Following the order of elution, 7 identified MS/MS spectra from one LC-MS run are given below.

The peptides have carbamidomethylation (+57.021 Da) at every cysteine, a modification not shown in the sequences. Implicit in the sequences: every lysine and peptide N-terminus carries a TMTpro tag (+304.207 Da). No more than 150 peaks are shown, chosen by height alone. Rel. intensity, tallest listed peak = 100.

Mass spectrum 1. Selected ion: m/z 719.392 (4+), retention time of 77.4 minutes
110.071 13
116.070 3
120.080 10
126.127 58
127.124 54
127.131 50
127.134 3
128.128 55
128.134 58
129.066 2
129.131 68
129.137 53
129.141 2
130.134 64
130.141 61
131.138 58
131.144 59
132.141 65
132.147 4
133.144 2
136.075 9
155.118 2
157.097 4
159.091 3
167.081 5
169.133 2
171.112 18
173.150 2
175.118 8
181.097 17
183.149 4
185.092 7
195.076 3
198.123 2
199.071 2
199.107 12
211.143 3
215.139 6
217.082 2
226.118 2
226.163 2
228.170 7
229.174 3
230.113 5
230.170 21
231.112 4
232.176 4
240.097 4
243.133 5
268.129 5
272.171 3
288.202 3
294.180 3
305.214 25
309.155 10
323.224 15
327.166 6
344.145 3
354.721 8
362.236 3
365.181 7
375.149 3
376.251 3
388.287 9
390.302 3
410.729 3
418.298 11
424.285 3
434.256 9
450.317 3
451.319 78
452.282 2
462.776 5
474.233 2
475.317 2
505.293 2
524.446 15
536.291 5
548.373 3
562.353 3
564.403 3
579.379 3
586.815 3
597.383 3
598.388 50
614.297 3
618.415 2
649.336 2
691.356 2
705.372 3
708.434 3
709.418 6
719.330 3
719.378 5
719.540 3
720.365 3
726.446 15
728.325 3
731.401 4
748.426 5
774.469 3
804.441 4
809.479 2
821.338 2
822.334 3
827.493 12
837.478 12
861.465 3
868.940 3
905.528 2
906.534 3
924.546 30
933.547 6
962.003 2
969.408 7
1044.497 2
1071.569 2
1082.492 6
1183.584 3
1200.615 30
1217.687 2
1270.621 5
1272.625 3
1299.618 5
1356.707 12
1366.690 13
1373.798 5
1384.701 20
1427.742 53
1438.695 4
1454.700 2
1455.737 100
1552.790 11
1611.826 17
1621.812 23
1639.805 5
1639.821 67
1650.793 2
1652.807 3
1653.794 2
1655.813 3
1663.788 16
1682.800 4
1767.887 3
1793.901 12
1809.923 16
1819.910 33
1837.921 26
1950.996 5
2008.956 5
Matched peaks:
- y1, 451.319
- y1++, 226.163
- y2, 598.388
- y3, 726.446
- y4, 827.493
- y5, 924.546
- y5++, 462.776
- b1, 434.256
- b2, 505.293
- b4, 748.426
- b7, 1071.569
- b7++, 536.291
- b8, 1200.615
- b9++, 649.336
- b10, 1384.701
- b11, 1455.737
- b12, 1552.790
- b13, 1639.821
- b14++, 868.940
- b15, 1837.921
- b16, 1950.996
- y3-H2O, 708.434
- y3-NH3, 709.418
- y4-H2O, 809.479
- y5-H2O, 906.534
- b4-NH3, 731.401
- b8-NH3, 1183.584
- b10-H2O, 1366.690
- b13-H2O, 1621.812
- b15-H2O, 1819.910
- a10, 1356.707
- a11, 1427.742
- a13, 1611.826
- a15, 1809.923
- internal-PS-CO, 157.097
- internal-PS-H2O, 167.081
- internal-PT-CO, 171.112
- internal-PT-H2O, 181.097
- internal-LP-CO, 183.149
- internal-PS, 185.092
- internal-PT, 199.107
- internal-LP, 211.143
- internal-TL, 215.139
- internal-TQ, 230.113
- internal-PTQ-H2O, 309.155
- internal-PTQ, 327.166
- internal-PTQF, 474.233
- immonium F, 120.080
- cleaved tag, 305.214
- reporter, 126.127
- reporter, 127.124
- reporter, 127.131
- reporter, 127.134
- reporter, 128.128
- reporter, 128.134
- reporter, 129.131
- reporter, 129.137
- reporter, 129.141
- reporter, 130.134
- reporter, 130.141
- reporter, 131.138
- reporter, 131.144
- reporter, 132.141
- reporter, 132.147
- reporter, 133.144
Possible peptides:
- EASRPPEEPSAPSPTLPTQFK (99%)

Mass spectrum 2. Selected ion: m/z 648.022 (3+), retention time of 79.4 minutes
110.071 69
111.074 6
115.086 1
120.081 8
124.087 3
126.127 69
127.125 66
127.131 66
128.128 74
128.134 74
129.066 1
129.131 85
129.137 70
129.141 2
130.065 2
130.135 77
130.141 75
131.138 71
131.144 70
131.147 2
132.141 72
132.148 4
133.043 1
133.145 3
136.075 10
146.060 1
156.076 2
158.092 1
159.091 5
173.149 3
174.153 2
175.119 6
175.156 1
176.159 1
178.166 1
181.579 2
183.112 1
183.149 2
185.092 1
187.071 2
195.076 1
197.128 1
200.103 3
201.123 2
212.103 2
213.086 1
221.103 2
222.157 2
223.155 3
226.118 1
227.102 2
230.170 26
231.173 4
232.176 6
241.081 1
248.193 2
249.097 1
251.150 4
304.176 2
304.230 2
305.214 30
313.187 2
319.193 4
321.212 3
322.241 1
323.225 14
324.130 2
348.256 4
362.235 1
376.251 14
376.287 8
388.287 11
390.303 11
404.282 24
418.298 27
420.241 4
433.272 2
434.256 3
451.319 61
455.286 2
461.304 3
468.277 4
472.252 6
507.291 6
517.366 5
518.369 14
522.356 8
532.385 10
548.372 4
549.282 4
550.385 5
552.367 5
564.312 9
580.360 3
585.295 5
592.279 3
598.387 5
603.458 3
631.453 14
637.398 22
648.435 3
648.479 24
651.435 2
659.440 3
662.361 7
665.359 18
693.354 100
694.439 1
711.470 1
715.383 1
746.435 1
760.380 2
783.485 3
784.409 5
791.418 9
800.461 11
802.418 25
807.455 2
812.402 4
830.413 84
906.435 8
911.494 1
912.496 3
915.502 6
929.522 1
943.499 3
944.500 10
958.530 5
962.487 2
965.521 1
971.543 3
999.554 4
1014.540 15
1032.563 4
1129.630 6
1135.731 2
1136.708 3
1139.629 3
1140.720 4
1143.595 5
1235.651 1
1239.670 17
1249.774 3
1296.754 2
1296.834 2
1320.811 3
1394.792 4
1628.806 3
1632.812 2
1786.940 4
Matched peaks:
- y1, 451.319
- y2, 637.398
- y3, 800.461
- y5, 999.554
- b1, 376.251
- b2, 507.291
- b3, 564.312
- b4, 693.354
- b5, 830.413
- b6, 943.499
- b6++, 472.252
- b7, 1014.540
- y4-NH3, 911.494
- b5-H2O, 812.402
- a1, 348.256
- a4, 665.359
- a5, 802.418
- a6, 915.502
- internal-GE, 187.071
- internal-AQ, 200.103
- internal-HL-CO, 223.155
- internal-HL, 251.150
- internal-LAQ, 313.187
- internal-GEH, 324.130
- immonium H, 110.071
- immonium Y, 136.075
- immonium W, 159.091
- cleaved tag, 305.214
- reporter, 126.127
- reporter, 127.125
- reporter, 127.131
- reporter, 128.128
- reporter, 128.134
- reporter, 129.131
- reporter, 129.137
- reporter, 129.141
- reporter, 130.135
- reporter, 130.141
- reporter, 131.138
- reporter, 131.144
- reporter, 131.147
- reporter, 132.141
- reporter, 132.148
- reporter, 133.145
- immonium H isotope, 111.074
Possible peptides:
- AMGEHLAQYWK (99%)

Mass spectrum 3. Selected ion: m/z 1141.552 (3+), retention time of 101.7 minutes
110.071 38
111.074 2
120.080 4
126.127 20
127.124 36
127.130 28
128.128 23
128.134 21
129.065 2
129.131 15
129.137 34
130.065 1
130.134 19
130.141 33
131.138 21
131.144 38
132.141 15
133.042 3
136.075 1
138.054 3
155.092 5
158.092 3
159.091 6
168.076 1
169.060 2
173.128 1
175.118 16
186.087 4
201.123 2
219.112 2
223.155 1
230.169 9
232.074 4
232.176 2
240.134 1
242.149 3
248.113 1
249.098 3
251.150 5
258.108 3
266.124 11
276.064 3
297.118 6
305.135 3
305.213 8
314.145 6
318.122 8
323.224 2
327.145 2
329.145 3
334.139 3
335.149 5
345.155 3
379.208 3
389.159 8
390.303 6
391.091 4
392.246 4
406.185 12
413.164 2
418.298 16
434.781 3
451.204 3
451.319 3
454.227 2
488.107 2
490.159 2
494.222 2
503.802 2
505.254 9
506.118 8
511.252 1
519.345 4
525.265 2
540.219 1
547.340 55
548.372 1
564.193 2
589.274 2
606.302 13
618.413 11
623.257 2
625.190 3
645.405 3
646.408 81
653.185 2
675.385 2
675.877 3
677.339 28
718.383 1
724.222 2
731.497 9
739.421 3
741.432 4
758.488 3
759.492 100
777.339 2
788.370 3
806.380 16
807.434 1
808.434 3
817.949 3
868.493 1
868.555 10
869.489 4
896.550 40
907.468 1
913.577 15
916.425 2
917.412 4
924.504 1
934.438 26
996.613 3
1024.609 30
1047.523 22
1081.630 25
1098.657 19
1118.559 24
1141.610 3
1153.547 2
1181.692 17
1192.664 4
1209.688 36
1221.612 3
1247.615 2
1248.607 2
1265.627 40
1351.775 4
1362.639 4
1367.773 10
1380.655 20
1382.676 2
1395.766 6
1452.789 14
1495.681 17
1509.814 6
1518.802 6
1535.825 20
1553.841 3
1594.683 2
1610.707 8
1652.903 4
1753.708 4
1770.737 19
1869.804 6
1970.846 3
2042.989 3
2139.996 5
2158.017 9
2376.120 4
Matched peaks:
- y1, 175.118
- y2, 335.149
- y2++, 168.076
- y3, 406.185
- y4, 505.254
- y5, 606.302
- y6, 677.339
- y7, 806.380
- y8, 934.438
- y9, 1047.523
- y10, 1118.559
- y11, 1265.627
- y12, 1380.655
- y13, 1495.681
- y14, 1610.707
- y15, 1770.737
- y16, 1869.804
- y17, 1970.846
- b1, 418.298
- b2, 547.340
- b3, 646.408
- b4, 759.492
- b5, 896.550
- b6, 1024.609
- b7, 1081.630
- b8, 1209.688
- b9, 1395.766
- b10, 1452.789
- b11, 1553.841
- b12, 1652.903
- b15, 2042.989
- b16, 2158.017
- b18, 2376.120
- y1-NH3, 158.092
- y2-NH3, 318.122
- y3-NH3, 389.159
- y5-NH3, 589.274
- y7-H2O, 788.370
- y8-H2O, 916.425
- y8-NH3, 917.412
- y11-H2O, 1247.615
- y12-H2O, 1362.639
- y15-NH3, 1753.708
- b6-H2O++, 503.802
- b8-NH3, 1192.664
- b10-NH3++, 718.383
- b11-H2O, 1535.825
- b12-H2O++, 817.949
- b16-H2O, 2139.996
- a1, 390.303
- a2, 519.345
- a3, 618.413
- a4, 731.497
- a5, 868.555
- a6, 996.613
- a8, 1181.692
- a9, 1367.773
- internal-TV-CO, 173.128
- internal-QG, 186.087
- internal-TV, 201.123
- internal-FA, 219.112
- internal-LH-CO, 223.155
- internal-AC, 232.074
- internal-LQ, 242.149
- internal-LH, 251.150
- internal-QE, 258.108
- internal-HQ, 266.124
- internal-CD, 276.064
- internal-QGQ, 314.145
- internal-WGT-H2O, 327.145
- internal-QEA, 329.145
- internal-DFA, 334.139
- internal-WGT, 345.155
- internal-LHQ, 379.208
- internal-CDD, 391.091
- internal-HQGQ, 451.204
- internal-VCDD, 490.159
- internal-CDDD, 506.118
- immonium H, 110.071
- immonium F, 120.080
- immonium C(cam), 133.042
- immonium W, 159.091
- cleaved tag, 305.213
- reporter, 126.127
- reporter, 127.124
- reporter, 127.130
- reporter, 128.128
- reporter, 128.134
- reporter, 129.131
- reporter, 129.137
- reporter, 130.134
- reporter, 130.141
- reporter, 131.138
- reporter, 131.144
- reporter, 132.141
- immonium H isotope, 111.074
Possible peptides:
- LEVLHQGQWGTVCDDDFALQEATVACR (99%)

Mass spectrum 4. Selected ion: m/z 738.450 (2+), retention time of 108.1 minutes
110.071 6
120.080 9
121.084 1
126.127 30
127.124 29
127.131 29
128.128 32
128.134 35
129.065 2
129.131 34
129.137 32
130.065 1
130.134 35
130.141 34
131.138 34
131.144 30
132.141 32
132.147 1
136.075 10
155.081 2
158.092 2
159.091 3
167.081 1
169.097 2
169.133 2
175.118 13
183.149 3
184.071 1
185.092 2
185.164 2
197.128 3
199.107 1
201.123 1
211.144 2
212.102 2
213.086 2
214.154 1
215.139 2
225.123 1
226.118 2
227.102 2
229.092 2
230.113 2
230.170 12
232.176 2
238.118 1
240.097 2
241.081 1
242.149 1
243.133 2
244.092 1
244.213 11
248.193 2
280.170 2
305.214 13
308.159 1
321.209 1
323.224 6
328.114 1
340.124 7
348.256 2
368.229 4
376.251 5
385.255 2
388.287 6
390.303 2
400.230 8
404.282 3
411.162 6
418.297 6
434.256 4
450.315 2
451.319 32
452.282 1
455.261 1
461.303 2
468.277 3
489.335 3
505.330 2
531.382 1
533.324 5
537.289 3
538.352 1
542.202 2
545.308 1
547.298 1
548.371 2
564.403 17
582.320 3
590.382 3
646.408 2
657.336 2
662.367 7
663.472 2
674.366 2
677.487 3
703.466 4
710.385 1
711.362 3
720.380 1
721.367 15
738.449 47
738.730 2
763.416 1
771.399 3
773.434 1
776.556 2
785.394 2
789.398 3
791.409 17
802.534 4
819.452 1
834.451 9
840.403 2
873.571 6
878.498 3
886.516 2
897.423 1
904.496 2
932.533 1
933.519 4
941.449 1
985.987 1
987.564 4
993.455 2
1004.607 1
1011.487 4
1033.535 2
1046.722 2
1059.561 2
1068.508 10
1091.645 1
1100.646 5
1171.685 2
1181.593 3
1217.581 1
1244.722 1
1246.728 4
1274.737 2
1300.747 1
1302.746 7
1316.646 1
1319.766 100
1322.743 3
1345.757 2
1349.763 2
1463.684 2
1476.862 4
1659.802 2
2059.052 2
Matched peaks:
- y1, 175.118
- y3, 385.255
- y6, 674.366
- y7, 773.434
- y8, 886.516
- y9, 987.564
- y10, 1100.646
- b1, 376.251
- b2, 489.335
- b3, 590.382
- b4, 703.466
- b5, 802.534
- b6, 873.571
- b7, 1004.607
- b8, 1091.645
- y1-NH3, 158.092
- y3-NH3, 368.229
- y4-NH3, 455.261
- y6-NH3, 657.336
- a1, 348.256
- p++, 738.449
- cleaved tag, 305.214
- reporter, 126.127
- reporter, 127.124
- reporter, 127.131
- reporter, 128.128
- reporter, 128.134
- reporter, 129.131
- reporter, 129.137
- reporter, 130.134
- reporter, 130.141
- reporter, 131.138
- reporter, 131.144
- reporter, 132.141
- reporter, 132.147
Possible peptides:
- ALTLVAMSPLR (90%)

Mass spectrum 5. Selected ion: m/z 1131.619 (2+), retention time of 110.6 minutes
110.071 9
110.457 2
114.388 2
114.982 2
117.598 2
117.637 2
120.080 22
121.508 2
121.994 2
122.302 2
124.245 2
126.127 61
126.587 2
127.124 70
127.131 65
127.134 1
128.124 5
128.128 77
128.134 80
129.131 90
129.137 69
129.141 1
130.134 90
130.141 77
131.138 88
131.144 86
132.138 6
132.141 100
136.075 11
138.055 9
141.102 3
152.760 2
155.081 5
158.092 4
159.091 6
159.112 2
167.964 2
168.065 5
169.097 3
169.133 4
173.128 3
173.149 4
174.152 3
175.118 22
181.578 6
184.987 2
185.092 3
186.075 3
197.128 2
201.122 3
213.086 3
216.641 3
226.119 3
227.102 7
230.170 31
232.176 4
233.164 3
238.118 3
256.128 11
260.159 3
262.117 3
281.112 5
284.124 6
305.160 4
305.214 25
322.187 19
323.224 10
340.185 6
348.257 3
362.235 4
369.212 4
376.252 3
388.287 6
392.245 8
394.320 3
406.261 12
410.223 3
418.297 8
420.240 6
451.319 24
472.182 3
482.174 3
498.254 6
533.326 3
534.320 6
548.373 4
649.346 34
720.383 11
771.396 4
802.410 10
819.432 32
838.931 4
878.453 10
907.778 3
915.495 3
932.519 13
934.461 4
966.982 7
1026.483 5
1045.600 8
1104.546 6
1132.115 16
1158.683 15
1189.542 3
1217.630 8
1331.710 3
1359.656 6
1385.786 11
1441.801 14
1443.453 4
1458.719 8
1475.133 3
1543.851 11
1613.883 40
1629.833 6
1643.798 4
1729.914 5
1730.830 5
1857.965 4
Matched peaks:
- y1, 175.118
- y2, 322.187
- y7, 819.432
- y8, 932.519
- y9, 1045.600
- y10, 1158.683
- y13, 1441.801
- y15, 1613.883
- b1, 406.261
- b2, 534.320
- b3, 649.346
- b4, 720.383
- b6, 878.453
- b8, 1104.546
- b9, 1217.630
- y1-NH3, 158.092
- y2-NH3, 305.160
- y7-NH3, 802.410
- y8-NH3, 915.495
- internal-PA-CO, 141.102
- internal-GP, 155.081
- internal-PA, 169.097
- internal-SI-CO, 173.128
- internal-SI, 201.122
- internal-PE, 227.102
- internal-TGP-H2O, 238.118
- internal-TGP, 256.128
- internal-GPE, 284.124
- internal-PEL, 340.185
- internal-LPAS, 369.212
- internal-PASIE, 498.254
- immonium F, 120.080
- cleaved tag, 305.214
- reporter, 126.127
- reporter, 127.124
- reporter, 127.131
- reporter, 127.134
- reporter, 128.124
- reporter, 128.128
- reporter, 128.134
- reporter, 129.131
- reporter, 129.137
- reporter, 129.141
- reporter, 130.134
- reporter, 130.141
- reporter, 131.138
- reporter, 131.144
- reporter, 132.138
- reporter, 132.141
Possible peptides:
- TQDATGPELILPASIEFR (99%)

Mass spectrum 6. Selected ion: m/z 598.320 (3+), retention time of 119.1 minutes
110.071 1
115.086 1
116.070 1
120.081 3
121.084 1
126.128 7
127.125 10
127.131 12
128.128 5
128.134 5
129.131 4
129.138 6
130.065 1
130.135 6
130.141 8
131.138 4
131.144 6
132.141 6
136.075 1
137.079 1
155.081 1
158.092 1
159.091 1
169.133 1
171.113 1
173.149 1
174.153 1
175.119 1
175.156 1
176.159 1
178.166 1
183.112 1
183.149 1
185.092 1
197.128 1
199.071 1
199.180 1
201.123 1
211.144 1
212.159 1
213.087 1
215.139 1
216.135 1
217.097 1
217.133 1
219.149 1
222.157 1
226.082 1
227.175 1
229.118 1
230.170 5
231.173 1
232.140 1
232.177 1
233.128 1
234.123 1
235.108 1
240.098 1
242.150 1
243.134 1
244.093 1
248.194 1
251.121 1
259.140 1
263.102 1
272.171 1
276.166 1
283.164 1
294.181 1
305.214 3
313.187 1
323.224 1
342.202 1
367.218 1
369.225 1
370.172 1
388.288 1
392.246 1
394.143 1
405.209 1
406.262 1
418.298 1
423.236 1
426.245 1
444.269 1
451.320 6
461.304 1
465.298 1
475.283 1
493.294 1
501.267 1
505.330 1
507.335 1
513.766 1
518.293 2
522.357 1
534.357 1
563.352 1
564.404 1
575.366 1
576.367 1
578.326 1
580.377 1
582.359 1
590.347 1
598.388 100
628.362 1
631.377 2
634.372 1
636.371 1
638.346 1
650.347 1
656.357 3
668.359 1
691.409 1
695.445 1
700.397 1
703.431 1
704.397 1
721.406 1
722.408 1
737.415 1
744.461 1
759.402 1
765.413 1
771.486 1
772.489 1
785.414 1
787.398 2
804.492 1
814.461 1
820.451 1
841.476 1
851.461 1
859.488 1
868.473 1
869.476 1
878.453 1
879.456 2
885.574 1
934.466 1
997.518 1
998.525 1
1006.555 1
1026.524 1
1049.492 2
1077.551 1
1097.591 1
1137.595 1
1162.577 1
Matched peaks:
- y1, 175.119
- y2, 276.166
- y3, 405.209
- y4, 518.293
- y5, 631.377
- y6, 744.461
- y7, 859.488
- y8, 1006.555
- y9, 1137.595
- b1, 392.246
- b2, 493.294
- b3, 656.357
- b4, 787.398
- b5, 934.466
- b6, 1049.492
- b7, 1162.577
- y1-NH3, 158.092
- y2-NH3, 259.140
- y4-NH3, 501.267
- y7-H2O, 841.476
- b2-H2O, 475.283
- b3-H2O, 638.346
- a2, 465.298
- a3, 628.362
- a4, 759.402
- internal-LL-CO, 199.180
- internal-DL-CO, 201.123
- internal-LE-CO, 215.139
- internal-LL, 227.175
- internal-DL, 229.118
- internal-FD-CO, 235.108
- internal-LE, 243.134
- internal-FD, 263.102
- internal-DLL, 342.202
- internal-MFD, 394.143
- immonium F, 120.081
- immonium Y, 136.075
- cleaved tag, 305.214
- reporter, 126.128
- reporter, 127.125
- reporter, 127.131
- reporter, 128.128
- reporter, 128.134
- reporter, 129.131
- reporter, 129.138
- reporter, 130.135
- reporter, 130.141
- reporter, 131.138
- reporter, 131.144
- reporter, 132.141
- immonium F isotope, 121.084
- immonium Y isotope, 137.079
Possible peptides:
- STYMFDLLLETR (99%)
Another precursor seems to contribute: SLESFVELMK, charge 3, m/z 597.68; its peaks: y1 451.320, b2 505.330, y2 582.359, b3 634.372, y3 695.445, b4 721.406, b5 868.473

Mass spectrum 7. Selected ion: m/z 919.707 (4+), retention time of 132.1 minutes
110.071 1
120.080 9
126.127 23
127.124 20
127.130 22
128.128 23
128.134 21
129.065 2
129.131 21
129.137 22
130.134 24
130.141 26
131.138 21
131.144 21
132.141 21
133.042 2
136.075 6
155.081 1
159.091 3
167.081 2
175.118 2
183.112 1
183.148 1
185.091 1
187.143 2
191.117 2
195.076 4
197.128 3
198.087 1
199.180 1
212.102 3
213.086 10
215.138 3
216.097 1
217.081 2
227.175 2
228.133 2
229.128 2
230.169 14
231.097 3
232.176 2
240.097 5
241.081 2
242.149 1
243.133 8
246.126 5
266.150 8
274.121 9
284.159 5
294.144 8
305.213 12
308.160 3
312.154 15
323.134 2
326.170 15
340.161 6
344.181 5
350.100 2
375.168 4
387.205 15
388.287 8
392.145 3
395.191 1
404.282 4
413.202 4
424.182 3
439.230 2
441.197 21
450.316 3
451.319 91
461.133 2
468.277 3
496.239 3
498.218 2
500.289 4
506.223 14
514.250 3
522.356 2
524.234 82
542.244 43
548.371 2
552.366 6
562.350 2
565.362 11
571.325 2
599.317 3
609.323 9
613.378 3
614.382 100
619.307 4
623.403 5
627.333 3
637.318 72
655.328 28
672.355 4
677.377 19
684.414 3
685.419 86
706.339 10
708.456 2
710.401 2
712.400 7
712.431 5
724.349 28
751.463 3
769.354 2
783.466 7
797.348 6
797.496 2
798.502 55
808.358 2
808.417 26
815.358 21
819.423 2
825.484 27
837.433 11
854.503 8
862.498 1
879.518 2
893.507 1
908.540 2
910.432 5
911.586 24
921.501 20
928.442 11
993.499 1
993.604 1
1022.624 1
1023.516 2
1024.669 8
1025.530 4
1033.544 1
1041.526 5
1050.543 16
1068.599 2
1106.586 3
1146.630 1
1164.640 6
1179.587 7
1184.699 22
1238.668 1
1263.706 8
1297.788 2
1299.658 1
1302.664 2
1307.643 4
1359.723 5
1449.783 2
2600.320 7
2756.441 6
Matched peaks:
- y1, 451.319
- y2, 565.362
- y3, 712.431
- y4, 783.466
- y5, 854.503
- y7, 1068.599
- y9, 1302.664
- b1, 404.282
- b3, 562.350
- b4, 677.377
- b5, 808.417
- b6, 921.501
- b7, 1050.543
- b8, 1179.587
- b9, 1307.643
- y8-H2O++, 599.317
- y9-CH4SO, 1238.668
- a6, 893.507
- immonium F, 120.080
- immonium Y, 136.075
- cleaved tag, 305.213
- reporter, 126.127
- reporter, 127.124
- reporter, 127.130
- reporter, 128.128
- reporter, 128.134
- reporter, 129.131
- reporter, 129.137
- reporter, 130.134
- reporter, 130.141
- reporter, 131.138
- reporter, 131.144
- reporter, 132.141
Possible peptides:
- VGTDMLEEQITAFEDYVQSM[Oxidation]DVAAFNK (99%)
Another precursor seems to contribute: YMLLPNQVWDSIIQQATK, charge 3, m/z 919.52; its peaks: y2 552.366, y3 623.403, b3 712.400, y4 751.463, b4 825.484, y5 879.518, b7 1164.640, b8 1263.706, b9 1449.783

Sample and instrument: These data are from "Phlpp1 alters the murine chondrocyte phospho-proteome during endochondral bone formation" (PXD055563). The sample material stems from Mus musculus. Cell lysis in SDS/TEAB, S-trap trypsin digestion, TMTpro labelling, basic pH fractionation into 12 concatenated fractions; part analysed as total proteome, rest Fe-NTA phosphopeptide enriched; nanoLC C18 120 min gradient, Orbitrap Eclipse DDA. Recorded for this sample: material: chondrocytes; extract: total protein (unenriched); fraction: 01. Cleaved with trypsin.